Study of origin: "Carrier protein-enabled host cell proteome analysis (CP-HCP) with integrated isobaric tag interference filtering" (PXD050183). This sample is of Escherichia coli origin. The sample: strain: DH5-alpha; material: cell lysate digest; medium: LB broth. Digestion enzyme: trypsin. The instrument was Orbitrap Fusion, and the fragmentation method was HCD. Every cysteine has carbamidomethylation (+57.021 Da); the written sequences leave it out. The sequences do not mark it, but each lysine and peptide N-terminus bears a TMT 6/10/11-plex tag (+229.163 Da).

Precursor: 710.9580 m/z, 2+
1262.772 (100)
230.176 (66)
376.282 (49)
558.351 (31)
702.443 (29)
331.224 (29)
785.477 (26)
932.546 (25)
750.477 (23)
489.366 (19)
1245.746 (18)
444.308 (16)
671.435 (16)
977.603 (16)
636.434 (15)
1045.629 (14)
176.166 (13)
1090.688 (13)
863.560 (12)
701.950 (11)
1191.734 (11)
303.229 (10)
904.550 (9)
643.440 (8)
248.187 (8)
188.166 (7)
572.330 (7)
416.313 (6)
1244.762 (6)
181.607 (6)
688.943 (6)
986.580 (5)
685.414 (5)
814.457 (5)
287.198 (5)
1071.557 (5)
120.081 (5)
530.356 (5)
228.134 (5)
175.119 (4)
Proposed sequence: TLNLNFIK
P(correct): 99%
Next best: n/a
Monoisotopic mass: 1419.8855 Da; Error: +11.2 ppm; Cleavages seen: 7 of 7; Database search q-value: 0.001; Protein: Bifunctional purine biosynthesis protein PurH (purH, Q8X611); Observed mass: 1419.901 Da; Residues whose order the peaks leave open: none
Interpreted peaks: y1 (376.28), b3 (558.35), precursor-NH3²⁺ (702.44), b1 (331.22), b5 (785.48), b6 (932.55), y4 (750.48), y2 (489.37), b2 (444.31), b4 (671.44), y6 (977.60), y3 (636.43), b7 (1045.63), y7 (1090.69), y5 (863.56), precursor-H2O²⁺ (701.95), a1 (303.23), a6 (904.55), a4 (643.44), a2 (416.31), immonium F (120.08), a3 (530.36), int. LN (228.13)